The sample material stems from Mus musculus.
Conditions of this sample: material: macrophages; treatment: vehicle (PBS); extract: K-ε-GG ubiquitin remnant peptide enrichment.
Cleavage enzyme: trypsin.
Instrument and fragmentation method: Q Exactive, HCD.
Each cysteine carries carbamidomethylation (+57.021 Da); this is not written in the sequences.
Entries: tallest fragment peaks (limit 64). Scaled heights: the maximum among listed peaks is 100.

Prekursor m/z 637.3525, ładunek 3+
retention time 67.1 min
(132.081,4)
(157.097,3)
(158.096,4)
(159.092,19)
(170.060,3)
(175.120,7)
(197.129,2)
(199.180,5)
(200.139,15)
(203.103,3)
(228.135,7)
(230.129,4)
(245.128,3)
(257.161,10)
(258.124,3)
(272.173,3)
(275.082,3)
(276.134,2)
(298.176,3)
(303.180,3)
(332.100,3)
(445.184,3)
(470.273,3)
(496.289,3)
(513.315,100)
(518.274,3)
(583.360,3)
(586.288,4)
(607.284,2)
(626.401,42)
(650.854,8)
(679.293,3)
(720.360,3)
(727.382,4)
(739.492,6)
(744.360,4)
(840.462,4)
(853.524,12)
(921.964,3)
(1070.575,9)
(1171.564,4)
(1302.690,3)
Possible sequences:
  WAGK(+114.04)GLLGCNIIPLQR (confident)
Modifications: a diglycine remnant of ubiquitin on K4; Molecular formula: C85H140N26O22S; Precursor mass error: +0.0 ppm; Bond coverage: 9 of 15; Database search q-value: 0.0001; Protein match: 26S proteasome non-ATPase regulatory subunit 9 (Psmd9, Q9CR00); Location: 207-222; Organism: Mus musculus; Measured neutral mass: 1909.036 Da; Residues the ladder does not order: W1-A2, G3-L6, G8-C9, P13-L14
Peak annotations:
(132.081,4) [?]
(157.097,3) [?]
(158.096,4) [?]
(159.092,19) [Imm-W]
(170.060,3) [?]
(175.120,7) [y1]
(197.129,2) [?]
(199.180,5) [?]
(200.139,15) [internal NI-CO]
(203.103,3) [?]
(228.135,7) [internal NI]
(230.129,4) [a2]
(245.128,3) [?]
(257.161,10) [y4²⁺]
(258.124,3) [b2]
(272.173,3) [?]
(275.082,3) [internal CN]
(276.134,2) [?]
(298.176,3) [?]
(303.180,3) [y2]
(332.100,3) [internal GCN]
(445.184,3) [internal LGCN]
(470.273,3) [internal GK(+114.04)GL]
(496.289,3) [y4-NH3]
(513.315,100) [y4]
(518.274,3) [?]
(583.360,3) [?]
(586.288,4) [b10²⁺]
(607.284,2) [?]
(626.401,42) [y5]
(650.854,8) [?]
(679.293,3) [?]
(720.360,3) [?]
(727.382,4) [b6]
(739.492,6) [y6]
(744.360,4) [?]
(840.462,4) [b7]
(853.524,12) [y7]
(921.964,3) [?]
(1070.575,9) [y9]
(1171.564,4) [b10]
(1302.690,3) [?]